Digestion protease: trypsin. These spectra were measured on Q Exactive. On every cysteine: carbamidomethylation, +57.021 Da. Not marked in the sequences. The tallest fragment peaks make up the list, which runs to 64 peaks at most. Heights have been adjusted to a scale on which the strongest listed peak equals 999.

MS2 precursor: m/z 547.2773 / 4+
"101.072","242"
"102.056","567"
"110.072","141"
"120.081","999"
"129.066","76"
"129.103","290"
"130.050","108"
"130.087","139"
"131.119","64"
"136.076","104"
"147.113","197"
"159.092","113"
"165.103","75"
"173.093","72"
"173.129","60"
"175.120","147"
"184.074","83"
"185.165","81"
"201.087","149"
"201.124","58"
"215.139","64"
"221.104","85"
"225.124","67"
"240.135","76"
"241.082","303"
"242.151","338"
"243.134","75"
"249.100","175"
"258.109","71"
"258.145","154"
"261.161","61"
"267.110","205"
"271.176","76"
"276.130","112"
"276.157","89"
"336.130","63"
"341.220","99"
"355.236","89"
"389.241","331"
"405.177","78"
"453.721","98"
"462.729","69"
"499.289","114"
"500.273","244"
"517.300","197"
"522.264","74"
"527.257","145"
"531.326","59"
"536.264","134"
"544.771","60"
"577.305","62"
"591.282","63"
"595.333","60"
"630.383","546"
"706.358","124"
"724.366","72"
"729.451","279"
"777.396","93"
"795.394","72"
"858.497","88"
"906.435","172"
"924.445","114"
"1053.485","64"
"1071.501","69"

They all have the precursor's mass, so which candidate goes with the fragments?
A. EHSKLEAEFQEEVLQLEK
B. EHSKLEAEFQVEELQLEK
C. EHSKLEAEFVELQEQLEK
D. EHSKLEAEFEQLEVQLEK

Select A (EHSKLEAEFQEEVLQLEK). Matched ions (b and y): 14 for A, 12 for B, 11 for C and 12 for D.

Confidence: 0.99
Fragment matches: 147.113 [y1 +K] | 276.157 [y2 +E] | 389.241 [y3 +L] | 517.300 [y4 +Q] | 630.383 [y5 +L] | 729.451 [y6 +V] | 858.497 [y7 +E] | 267.110 [b2 +EH] | 724.366 [b6] | 795.394 [b7 +A] | 924.445 [b8 +E] | 462.729 [b8(2+)] | 1071.501 [b9 +F] | 536.264 [b9(2+)] | 129.103 [y1-H2O] | 130.087 [y1-NH3] | 258.145 [y2-H2O] | 499.289 [y4-H2O] | 500.273 [y4-NH3] | 249.100 [b2-H2O] | 336.130 [b3-H2O] | 577.305 [b5-H2O] | 706.358 [b6-H2O] | 777.396 [b7-H2O] | 906.435 [b8-H2O] | 453.721 [b8-H2O(2+)] | 527.257 [b9-H2O(2+)] | 591.282 [b10-H2O(2+)] | 102.056 [a1] | 173.093 [internal EA-CO] | 201.087 [internal EA] | 215.139 [internal LE-CO] | 225.124 [internal LE-H2O] | 242.151 [internal LQ] | 243.134 [internal LE] | 258.109 [internal QE] | 341.220 [internal VLQ] | 355.236 [internal LQL] | 405.177 [internal EFQ] | 101.072 [immonium Q] | 110.072 [immonium H] | 120.081 [immonium F]